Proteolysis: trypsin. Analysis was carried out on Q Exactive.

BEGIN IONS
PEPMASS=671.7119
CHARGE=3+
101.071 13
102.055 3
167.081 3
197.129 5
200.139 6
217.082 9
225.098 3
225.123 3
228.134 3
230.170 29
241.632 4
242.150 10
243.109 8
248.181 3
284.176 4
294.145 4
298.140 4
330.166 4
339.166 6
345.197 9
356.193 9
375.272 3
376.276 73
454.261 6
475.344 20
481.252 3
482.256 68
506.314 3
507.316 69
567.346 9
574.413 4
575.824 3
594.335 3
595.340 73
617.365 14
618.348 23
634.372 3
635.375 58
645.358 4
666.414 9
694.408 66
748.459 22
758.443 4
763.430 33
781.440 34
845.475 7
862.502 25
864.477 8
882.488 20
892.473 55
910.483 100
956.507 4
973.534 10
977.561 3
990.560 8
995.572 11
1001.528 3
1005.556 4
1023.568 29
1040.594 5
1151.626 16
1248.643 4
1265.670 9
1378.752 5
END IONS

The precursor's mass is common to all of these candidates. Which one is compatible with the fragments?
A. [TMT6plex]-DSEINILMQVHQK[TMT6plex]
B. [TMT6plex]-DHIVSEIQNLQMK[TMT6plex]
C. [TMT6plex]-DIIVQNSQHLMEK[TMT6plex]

B.

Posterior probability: 0.99
Peaks accounted for: imm Q 101.071, imm E 102.055, internal NL-CO 200.139, internal SE 217.082, internal NL 228.134, tag ion 230.170, b2++ 241.632, internal IQ 242.150, internal QN 243.109, internal SEI 330.166, b1 345.197, internal IQN 356.193, y1 376.276, a2 454.261, b2 482.256, y2 507.316, a3 567.346, b3 595.340, y3-H2O 617.365, y3-NH3 618.348, y3 635.375, a4 666.414, b4 694.408, y4 748.459, b5-H2O 763.430, b5 781.440, y5-NH3 845.475, y5 862.502, a6 882.488, b6-H2O 892.473, b6 910.483, y6-NH3 973.534, y6 990.560, a7 995.572, b7-H2O 1005.556, b7 1023.568, b8 1151.626, b9-NH3 1248.643, b9 1265.670, b10 1378.752